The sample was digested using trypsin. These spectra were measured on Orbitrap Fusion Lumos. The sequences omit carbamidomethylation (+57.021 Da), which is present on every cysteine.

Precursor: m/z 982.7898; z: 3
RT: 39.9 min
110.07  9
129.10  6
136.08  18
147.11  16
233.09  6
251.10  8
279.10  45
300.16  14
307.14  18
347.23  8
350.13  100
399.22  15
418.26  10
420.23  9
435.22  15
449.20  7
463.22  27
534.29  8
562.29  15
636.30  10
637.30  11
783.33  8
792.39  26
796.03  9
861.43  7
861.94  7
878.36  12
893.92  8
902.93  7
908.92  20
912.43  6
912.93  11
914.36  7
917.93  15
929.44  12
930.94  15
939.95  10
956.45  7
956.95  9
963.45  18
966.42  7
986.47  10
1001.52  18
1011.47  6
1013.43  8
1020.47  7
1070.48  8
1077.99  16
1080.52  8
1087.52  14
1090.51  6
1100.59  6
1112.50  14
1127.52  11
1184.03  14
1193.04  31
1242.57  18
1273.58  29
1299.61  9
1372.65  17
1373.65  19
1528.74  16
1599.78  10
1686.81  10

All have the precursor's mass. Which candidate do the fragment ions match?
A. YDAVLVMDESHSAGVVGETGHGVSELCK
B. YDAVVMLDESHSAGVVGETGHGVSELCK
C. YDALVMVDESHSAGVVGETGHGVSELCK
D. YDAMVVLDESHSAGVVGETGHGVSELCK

C = YDALVMVDESHSAGVVGETGHGVSELCK.

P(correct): 0.99
Ion assignments:
immonium H: 110.07
y1-H2O: 129.10
immonium Y: 136.08
y1: 147.11
a2: 251.10
b2: 279.10
DAL internal: 300.16
y2: 307.14
b3: 350.13
DALV internal: 399.22
y3: 420.23
a4: 435.22
b4: 463.22
a5: 534.29
b5: 562.29
y5: 636.30
y12^2: 637.30
b7: 792.39
y18^2: 912.43
y18^2+i: 912.93
y8: 929.44
y9: 986.47
y20-H2O^2: 1011.47
y20^2: 1020.47
b21^2: 1077.99
y10: 1087.52
y22^2: 1127.52
y23-H2O^2: 1184.03
y23^2: 1193.04
y24^2: 1242.57
y12: 1273.58
y13: 1372.65
y13+i: 1373.65
y15: 1528.74
y16: 1599.78
y17: 1686.81